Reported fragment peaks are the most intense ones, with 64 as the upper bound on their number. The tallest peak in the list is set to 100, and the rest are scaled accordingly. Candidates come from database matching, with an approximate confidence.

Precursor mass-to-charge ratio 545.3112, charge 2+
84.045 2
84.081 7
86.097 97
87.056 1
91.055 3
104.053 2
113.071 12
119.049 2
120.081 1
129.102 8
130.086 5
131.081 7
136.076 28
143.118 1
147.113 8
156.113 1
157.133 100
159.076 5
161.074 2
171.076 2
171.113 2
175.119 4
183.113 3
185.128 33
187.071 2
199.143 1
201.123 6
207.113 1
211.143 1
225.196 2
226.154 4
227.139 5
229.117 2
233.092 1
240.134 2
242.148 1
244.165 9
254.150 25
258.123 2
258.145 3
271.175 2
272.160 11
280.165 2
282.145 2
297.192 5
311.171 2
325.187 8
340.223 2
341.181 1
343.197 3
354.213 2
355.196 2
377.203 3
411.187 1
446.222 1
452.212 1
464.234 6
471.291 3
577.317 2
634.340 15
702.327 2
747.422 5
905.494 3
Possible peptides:
  ALSALGLSTEK	confident, 99%
PTMs: none
Molecular formula: C47H84N12O17
Monoisotopic mass: 1088.6077 Da
Precursor error: +0.1 ppm
Backbone bonds with an ion: 8 of 10
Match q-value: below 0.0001
From protein: Negative regulator of genetic competence ClpC/MecB (clpC, A0A0B6AUG9)
Residues: 49-59
Protein's organism: Priestia megaterium
Measured neutral mass: 1088.608 Da
Residues whose order the peaks leave open: A1-L2, T9-E10
Identified fragments:
- y1, 147.113
- y3, 377.203
- y4, 464.234
- y5, 577.317
- y6, 634.340
- y7, 747.422
- y9, 905.494
- b2, 185.128
- b3, 272.160
- b4, 343.197
- y1-H2O, 129.102
- y1-NH3, 130.086
- y2-H2O, 258.145
- y4-H2O, 446.222
- b3-H2O, 254.150
- b4-H2O, 325.187
- a2, 157.133
- a3, 244.165
- int. SA-CO, 131.081
- int. LG-CO, 143.118
- int. SA, 159.076
- int. LG, 171.113
- int. LS-H2O, 183.113
- int. LS, 201.123
- int. ALG, 242.148
- Imm-E-H2O, 84.045
- Imm-K-NH3, 84.081
- Imm-L/I, 86.097

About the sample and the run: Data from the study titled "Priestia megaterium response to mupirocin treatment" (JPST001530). Organism(s): Priestia megaterium NBRC 15308 = ATCC 14581. Sample details: strain: NBRC 15308 (ATCC 14581). Digested with trypsin. Tandem mass spectra were obtained on Q Exactive.